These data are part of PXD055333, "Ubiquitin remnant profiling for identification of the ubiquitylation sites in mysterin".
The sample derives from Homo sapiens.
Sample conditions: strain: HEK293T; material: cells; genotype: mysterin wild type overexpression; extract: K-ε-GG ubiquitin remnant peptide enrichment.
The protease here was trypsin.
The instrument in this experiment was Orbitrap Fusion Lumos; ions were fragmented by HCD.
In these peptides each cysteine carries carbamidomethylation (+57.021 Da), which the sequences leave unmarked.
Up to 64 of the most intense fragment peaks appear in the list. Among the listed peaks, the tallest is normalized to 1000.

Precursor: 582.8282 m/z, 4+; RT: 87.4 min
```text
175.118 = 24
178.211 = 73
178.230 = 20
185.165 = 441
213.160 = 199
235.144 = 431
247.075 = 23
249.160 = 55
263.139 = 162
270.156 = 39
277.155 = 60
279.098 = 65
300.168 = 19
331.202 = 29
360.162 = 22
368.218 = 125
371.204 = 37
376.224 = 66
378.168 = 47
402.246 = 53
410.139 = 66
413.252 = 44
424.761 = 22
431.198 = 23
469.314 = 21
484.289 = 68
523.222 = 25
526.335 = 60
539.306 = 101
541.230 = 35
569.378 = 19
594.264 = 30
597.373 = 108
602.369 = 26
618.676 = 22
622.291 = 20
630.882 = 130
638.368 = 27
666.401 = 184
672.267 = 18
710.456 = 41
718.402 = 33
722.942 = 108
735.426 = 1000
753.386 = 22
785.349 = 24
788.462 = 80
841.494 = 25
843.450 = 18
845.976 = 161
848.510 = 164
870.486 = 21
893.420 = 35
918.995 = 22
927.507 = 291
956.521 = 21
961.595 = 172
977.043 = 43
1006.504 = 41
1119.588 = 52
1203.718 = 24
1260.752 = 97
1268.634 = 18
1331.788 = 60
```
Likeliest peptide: VLYVYDMLAGK(gg)LIPVHQVR
Estimated confidence: secure, 99%
Next best: n/a
Chemical formula: C108H174N28O27S; Monoisotopic mass: 2327.2824 Da; Mass error: +0.6 ppm; Share of listed intensity explained: 89%; Backbone bonds with an ion: 15 of 18; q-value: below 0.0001; Protein: U3 small nucleolar RNA-associated protein 18 homolog (UTP18, Q9Y5J1); Precursor neutral mass: 2327.284 Da
Peak identities:
175.12 y1
402.25 y3
539.31 y4
270.16 y4++
638.37 y5
735.43 y6
368.22 y6++
848.51 y7
424.76 y7++
961.60 y8
1203.72 y9
602.37 y9++
1260.75 y10
630.88 y10++
1331.79 y11
666.40 y11++
722.94 y12++
788.46 y13++
927.51 y15++
618.68 y15+++
977.04 y16++
213.16 b2
376.22 b3
753.39 b6
845.98 b14++
718.40 y6-NH3
919.00 y15-NH3++
185.17 a2
235.14 int YV-CO
247.08 int DM
249.16 int LY-CO
263.14 int YV
277.16 int LY
279.10 int YD
300.17 int GK(gg)
360.16 int DML
371.20 int AGK(gg)
378.17 int VYD
410.14 int YDM
413.25 int GK(gg)L
431.20 int DMLA
469.31 int K(gg)LI
484.29 int LAGK(gg)
523.22 int YDML
526.34 int GK(gg)LI
541.23 int YVYD